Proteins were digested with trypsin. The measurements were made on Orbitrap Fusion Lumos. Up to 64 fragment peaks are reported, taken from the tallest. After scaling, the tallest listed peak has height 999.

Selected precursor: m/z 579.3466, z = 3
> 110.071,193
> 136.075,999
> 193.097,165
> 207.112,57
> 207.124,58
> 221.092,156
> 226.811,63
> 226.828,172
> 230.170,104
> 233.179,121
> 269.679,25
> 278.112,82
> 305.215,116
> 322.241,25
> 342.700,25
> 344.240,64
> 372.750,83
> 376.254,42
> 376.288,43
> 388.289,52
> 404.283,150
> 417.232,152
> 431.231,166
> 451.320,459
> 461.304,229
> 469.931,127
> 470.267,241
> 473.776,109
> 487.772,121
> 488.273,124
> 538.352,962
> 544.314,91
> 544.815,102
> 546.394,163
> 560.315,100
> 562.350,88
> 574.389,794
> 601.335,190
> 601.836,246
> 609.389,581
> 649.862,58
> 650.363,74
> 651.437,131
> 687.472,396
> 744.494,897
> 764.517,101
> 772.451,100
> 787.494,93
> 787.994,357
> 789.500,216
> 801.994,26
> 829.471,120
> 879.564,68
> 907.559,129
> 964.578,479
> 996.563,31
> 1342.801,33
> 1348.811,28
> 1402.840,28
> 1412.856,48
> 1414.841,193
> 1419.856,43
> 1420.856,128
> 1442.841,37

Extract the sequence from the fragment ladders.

Neutral mass 1735.018 Da (precursor m/z 579.3466, 3+).

y ions: C-terminus first, starting mass water plus a proton (19.018):
y1 451.320: +432.302 = K(+304.21)
y2 538.352: +87.032 = S
y3 609.389: +71.037 = A
y4 772.451: +163.062 = Y
y5 829.471: +57.020 = G
Delta (MH+ - last y): 906.55 = a gap, not read here

b ions, from the N-terminus, starting at a proton (1.007):
b1 404.283: +403.276 = V with the terminal +304.21
b2 461.304: +57.021 = G
b3 574.389: +113.085 = L/I
b4 687.472: +113.083 = L/I
b5 744.494: +57.022 = G
b6 907.559: +163.065 = Y
b7 964.578: +57.019 = G

Record: peptide [TMTpro]-VGLIGYGYASK[TMTpro], matched; mass 1735.017 Da, calculated. The steps do not tell L from I, so the letters chosen there are not shown by the ladders.

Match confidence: 0.99
Peak identities: [(136.08, "immonium Y"), (193.10, "int(GY-CO)"), (221.09, "int(GY)"), (269.68, "y(2)++"), (278.11, "int(GYG)"), (305.22, "tag ion"), (376.29, "a(1)+"), (404.28, "b(1)+"), (451.32, "y(1)+"), (461.30, "b(2)+"), (538.35, "y(2)+"), (546.39, "a(3)+"), (574.39, "b(3)+"), (609.39, "y(3)+"), (687.47, "b(4)+"), (744.49, "b(5)+"), (772.45, "y(4)+"), (829.47, "y(5)+"), (879.56, "a(6)+"), (907.56, "b(6)+"), (964.58, "b(7)+")]